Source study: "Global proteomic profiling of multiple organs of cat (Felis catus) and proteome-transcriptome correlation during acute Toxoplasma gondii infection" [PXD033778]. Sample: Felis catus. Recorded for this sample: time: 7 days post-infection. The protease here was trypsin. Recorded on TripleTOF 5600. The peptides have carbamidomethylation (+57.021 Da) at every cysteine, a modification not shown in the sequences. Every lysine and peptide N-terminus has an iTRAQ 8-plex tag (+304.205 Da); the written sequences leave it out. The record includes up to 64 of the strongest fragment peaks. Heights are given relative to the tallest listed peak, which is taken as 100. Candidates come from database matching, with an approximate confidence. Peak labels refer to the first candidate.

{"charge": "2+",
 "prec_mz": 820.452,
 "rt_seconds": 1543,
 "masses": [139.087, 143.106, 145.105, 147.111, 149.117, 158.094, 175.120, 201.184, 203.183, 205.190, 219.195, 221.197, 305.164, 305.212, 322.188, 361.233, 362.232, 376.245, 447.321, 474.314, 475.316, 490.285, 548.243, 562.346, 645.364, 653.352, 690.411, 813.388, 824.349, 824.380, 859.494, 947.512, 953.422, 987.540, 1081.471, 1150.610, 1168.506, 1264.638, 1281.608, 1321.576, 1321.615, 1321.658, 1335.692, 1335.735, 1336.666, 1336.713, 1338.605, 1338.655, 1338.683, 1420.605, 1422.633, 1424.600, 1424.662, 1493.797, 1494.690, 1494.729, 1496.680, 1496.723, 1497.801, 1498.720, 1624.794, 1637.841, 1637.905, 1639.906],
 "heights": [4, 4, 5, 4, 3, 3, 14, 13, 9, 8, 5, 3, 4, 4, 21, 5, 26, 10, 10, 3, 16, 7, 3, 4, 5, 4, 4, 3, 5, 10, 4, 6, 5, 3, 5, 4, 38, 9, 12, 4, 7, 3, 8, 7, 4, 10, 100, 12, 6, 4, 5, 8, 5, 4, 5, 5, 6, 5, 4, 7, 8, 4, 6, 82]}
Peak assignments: y_1 (175.12), y_7 (645.36), y_9 (859.49), y_10 (987.54), y_11 (1150.61), y_12 (1264.64), b_1 (376.25), b_2 (490.29), b_3 (653.35), y_1-NH3 (158.09), intact tag (305.21)
Plausible peptides:
#1 ANYQTIGLSAAAR (very likely, 90%)
Explained intensity: 11% | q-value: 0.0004 | From protein: Alkaline phosphatase (ALPI, A0ABI7ZB19) | Measured neutral mass: 1638.889 Da | Order not shown by the fragments: T5-I6, G7-A12